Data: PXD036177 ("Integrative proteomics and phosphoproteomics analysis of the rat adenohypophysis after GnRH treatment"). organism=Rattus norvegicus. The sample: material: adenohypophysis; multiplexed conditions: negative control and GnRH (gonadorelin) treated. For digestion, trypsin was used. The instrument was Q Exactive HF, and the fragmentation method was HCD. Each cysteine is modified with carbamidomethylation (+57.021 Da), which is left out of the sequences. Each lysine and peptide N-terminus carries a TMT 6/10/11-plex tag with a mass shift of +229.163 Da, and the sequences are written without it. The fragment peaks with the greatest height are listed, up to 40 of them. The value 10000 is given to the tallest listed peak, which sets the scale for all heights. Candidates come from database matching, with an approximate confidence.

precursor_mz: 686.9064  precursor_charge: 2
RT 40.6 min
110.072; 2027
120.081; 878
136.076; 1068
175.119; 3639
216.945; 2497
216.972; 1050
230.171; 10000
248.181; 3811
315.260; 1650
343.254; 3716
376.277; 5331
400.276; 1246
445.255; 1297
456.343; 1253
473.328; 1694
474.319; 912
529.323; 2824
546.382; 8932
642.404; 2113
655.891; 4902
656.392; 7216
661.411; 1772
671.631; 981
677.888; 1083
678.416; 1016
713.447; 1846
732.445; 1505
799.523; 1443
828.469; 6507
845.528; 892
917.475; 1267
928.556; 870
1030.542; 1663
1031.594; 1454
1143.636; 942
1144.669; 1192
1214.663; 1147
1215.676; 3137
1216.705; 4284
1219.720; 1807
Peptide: LLTLEEAQAR, 99%
Mods: only the fixed ones; Elemental formula: C57[13C]4H106N15[15N]O19; Theoretical neutral mass: 1371.7925 Da; Precursor mass error: +4.2 ppm; Explained intensity: 27%; Bonds covered: 5 of 9; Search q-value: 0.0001
Peak annotations: 175.12 y1, 445.26 y4, 917.48 y8, 1030.54 y9, 343.25 b1, 456.34 b2, 799.52 b5, 928.56 b6, 315.26 a1, 677.89 precursor-H2O++, 230.17 intact tag